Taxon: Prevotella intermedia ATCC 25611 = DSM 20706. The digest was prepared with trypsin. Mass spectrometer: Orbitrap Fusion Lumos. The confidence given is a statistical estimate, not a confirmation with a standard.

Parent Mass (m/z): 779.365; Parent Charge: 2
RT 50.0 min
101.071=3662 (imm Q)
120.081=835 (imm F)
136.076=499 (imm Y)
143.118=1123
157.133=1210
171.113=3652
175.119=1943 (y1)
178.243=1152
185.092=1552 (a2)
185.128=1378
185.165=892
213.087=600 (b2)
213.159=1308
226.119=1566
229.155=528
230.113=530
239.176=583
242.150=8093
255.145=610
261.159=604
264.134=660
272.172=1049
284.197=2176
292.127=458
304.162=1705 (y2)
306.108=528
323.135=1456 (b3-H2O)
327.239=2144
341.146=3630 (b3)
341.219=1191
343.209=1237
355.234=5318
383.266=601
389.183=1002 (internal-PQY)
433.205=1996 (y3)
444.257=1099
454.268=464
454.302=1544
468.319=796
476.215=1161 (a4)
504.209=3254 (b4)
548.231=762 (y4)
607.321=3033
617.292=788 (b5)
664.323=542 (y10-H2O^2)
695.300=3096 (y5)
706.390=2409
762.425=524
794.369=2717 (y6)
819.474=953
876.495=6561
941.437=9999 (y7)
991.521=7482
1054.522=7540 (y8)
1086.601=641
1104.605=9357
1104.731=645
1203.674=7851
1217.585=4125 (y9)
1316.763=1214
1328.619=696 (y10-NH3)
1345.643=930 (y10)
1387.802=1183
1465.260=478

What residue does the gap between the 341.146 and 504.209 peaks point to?
A gap of 163.063 fits tyrosine (Y), residue mass 163.063.

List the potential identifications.
  DPQYIFVFDEER	99%
Looks chimeric with: AVAIVLDGLVYTAPR, charge 2, m/z 779.45; its peaks: 171.113 = b2 | 242.150 = b3 | 272.172 = y2 | 343.209 = y3 | 355.234 = b4 | 444.257 = y4 | 454.302 = b5 | 607.321 = y5 | 706.390 = y6 | 819.474 = y7 | 876.495 = y8 | 991.521 = y9 | 1104.605 = y10 | 1203.674 = y11 | 1316.763 = y12 | 1387.802 = y13